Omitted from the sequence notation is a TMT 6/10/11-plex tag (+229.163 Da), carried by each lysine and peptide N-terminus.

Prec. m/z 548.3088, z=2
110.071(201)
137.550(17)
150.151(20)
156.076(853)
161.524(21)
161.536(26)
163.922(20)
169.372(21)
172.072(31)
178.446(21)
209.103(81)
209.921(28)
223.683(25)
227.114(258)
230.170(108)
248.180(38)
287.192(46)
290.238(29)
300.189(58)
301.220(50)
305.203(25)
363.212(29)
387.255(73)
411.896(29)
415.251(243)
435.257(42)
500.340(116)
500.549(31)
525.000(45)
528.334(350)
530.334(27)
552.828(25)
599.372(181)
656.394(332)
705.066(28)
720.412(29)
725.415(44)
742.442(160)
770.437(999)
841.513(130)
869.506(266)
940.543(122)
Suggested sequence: GGAIAGNVAH (confidence 0.99)
Calculated monoisotopic mass: 1094.6035 Da; Precursor mass error: -0.5 ppm; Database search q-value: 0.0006; Specificity: one end was not made by the enzyme
Fragment matches:
110.071 imm(H)
156.076 y1
172.072 internal GN
209.103 y2-H2O
227.114 y2
230.170 cleaved tag
287.192 b1
387.255 a3
415.251 b3
500.340 a4
528.334 b4
599.372 b5
656.394 b6
742.442 a7
770.437 b7
841.513 a8
869.506 b8
940.543 b9

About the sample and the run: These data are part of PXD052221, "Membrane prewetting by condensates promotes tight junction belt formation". The origin of the sample is Canis lupus familiaris. The sample: strain: MDCK-II. Digested with trypsin. MS/MS acquired on Orbitrap Fusion Lumos.